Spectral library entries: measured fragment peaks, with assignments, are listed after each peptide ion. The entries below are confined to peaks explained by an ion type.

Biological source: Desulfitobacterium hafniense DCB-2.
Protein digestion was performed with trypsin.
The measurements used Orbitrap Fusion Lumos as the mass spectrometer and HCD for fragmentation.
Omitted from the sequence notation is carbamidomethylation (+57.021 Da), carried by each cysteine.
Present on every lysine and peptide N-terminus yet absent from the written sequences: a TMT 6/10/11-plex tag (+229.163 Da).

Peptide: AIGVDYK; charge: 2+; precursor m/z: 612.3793
136.077	16	Imm-Y
230.172	100	cleaved tag
273.215	28	a1
301.210	55	b1
376.279	38	y1
386.300	11	a2
414.295	25	b2
471.317	22	b3
539.343	60	y2
542.391	4	a4
570.385	10	b4
654.370	19	y3
685.413	49	b5
753.438	7	y4
810.461	28	y5
848.477	6	b6
923.545	20	y6
Probability correct: 99%

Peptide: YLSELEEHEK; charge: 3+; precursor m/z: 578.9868
102.056	20	Imm-E
110.072	57	Imm-H
136.077	5	Imm-Y
199.073	4	int SE-H2O
215.141	3	int EL-CO
217.083	3	int SE
230.172	45	cleaved tag
239.116	6	int EH-CO
243.136	3	int EL
249.100	13	int EH-H2O
267.111	14	int EH
321.695	39	y3^2
365.242	6	a1
376.279	61	y1
377.212	12	y4-H2O^2
378.144	4	int EEH-H2O
386.217	4	y4^2
393.237	23	b1
396.155	4	int EEH
441.733	4	y5-H2O^2
450.739	3	y5^2
478.328	5	a2
487.312	11	y2-H2O
505.323	98	y2
507.281	4	y6^2
565.359	3	a3
572.984	3	parent-H2O^3
575.344	11	b3-H2O
593.355	24	b3
615.820	5	b8^2
642.383	37	y3
680.341	3	b9^2
680.843	4	b9^2 M+1
694.403	19	a4
704.388	9	b4-H2O
722.398	100	b4
753.414	8	y4-H2O
771.426	17	y4
807.488	7	a5
835.484	40	b5
882.460	4	y5-H2O
900.470	11	y5
936.532	7	a6
964.527	42	b6
1013.554	3	y6
1065.575	9	a7
1093.571	29	b7
1094.573	30	b7 M+1
1229.630	3	y8
1230.632	4	b8
Probability correct: 99%